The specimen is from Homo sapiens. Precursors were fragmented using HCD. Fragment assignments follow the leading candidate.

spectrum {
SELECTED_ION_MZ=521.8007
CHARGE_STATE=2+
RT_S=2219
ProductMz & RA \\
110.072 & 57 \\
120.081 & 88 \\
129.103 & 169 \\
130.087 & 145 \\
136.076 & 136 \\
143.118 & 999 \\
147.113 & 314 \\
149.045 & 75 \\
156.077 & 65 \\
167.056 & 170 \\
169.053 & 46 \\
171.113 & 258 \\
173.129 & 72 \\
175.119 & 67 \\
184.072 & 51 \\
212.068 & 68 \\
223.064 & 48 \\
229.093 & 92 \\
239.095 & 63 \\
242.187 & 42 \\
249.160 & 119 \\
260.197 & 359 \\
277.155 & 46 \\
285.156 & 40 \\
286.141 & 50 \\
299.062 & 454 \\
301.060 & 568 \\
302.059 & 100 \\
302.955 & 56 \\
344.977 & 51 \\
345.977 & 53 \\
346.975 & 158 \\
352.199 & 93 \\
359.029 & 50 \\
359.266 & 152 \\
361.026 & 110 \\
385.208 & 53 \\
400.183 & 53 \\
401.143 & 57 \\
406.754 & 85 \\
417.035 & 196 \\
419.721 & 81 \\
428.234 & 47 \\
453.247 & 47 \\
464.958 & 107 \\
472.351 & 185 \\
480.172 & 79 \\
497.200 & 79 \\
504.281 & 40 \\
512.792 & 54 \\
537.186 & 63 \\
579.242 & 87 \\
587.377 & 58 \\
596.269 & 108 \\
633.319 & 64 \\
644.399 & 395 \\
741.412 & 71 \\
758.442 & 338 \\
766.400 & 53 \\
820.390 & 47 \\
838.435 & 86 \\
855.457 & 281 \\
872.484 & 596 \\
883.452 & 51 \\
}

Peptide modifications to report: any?
No modifications to list.

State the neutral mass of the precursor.
The m/z less the proton mass (1.00728), all multiplied by 2, is 1041.587 Da.

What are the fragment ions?
y1 147.113, y2 260.197, y3 359.266, y4 472.351, y5 587.377, y6 644.399, y7 758.442, y8 872.484, b2 171.113, b3 285.156, y1-H2O 129.103, y1-NH3 130.087, y2-H2O 242.187, y7-NH3 741.412, y8-NH3 855.457, y8-NH3²⁺ 428.234, a2 143.118, parent-H2O²⁺ 512.792, int NN 229.093, int GDL 286.141, int GDLV 385.208, int NGDL 400.183, int NNGD 401.143

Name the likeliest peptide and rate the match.
1) GLNNGDLVLK [99%]

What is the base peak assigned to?
mz=143.118; ion=a2; description=the first 2 residues (GL), charge 1+, minus CO